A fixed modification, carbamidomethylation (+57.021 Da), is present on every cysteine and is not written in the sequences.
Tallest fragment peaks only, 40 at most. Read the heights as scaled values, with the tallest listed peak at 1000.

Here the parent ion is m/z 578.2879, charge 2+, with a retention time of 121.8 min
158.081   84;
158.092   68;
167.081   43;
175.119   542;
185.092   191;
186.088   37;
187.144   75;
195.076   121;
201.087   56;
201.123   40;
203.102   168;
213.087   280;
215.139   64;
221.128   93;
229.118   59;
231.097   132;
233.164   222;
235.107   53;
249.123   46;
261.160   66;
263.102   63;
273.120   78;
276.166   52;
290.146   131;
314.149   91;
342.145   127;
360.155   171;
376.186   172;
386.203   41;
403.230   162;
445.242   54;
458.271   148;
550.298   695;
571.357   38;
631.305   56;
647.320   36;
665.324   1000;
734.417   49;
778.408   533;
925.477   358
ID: ETFLDFIDR (confidence 0.99)
Modified residues: none; Elemental formula: C53H78N12O17; Monoisotopic mass: 1154.5608 Da; Precursor mass error: +0.4 ppm; Intensity explained: 80%; Bond coverage: 7 of 8; Protein match: Soluble pyridine nucleotide transhydrogenase (sthA, Q5LLU3); Species: Ruegeria pomeroyi; Precursor neutral mass: 1154.561 Da
Fragment matches:
- 175.119: y1
- 290.146: y2
- 403.230: y3
- 550.298: y4
- 665.324: y5
- 778.408: y6
- 925.477: y7
- 231.097: b2
- 158.092: y1-NH3
- 273.120: y2-NH3
- 386.203: y3-NH3
- 647.320: y5-H2O
- 213.087: b2-H2O
- 360.155: b3-H2O
- 203.102: a2
- 201.123: int LD-CO
- 221.128: int TF-CO
- 229.118: int LD
- 233.164: int FL-CO
- 235.107: int DF-CO
- 249.123: int TF
- 261.160: int FL
- 263.102: int DF
- 376.186: int FLD

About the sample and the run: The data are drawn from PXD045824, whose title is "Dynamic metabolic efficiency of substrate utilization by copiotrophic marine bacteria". Organisms in this study: Alteromonas macleodii and Ruegeria pomeroyi DSS-3. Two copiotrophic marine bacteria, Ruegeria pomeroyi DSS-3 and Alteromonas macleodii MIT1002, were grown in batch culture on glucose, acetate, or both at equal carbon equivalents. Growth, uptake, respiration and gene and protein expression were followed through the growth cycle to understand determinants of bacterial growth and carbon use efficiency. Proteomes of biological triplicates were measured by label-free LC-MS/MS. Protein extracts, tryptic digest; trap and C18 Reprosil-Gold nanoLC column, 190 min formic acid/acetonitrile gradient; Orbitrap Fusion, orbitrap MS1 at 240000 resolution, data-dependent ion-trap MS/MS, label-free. Conditions of this sample: strain: DSS-3; material: cells; medium: acetate. Cleavage enzyme: trypsin. Instrument = Orbitrap Fusion.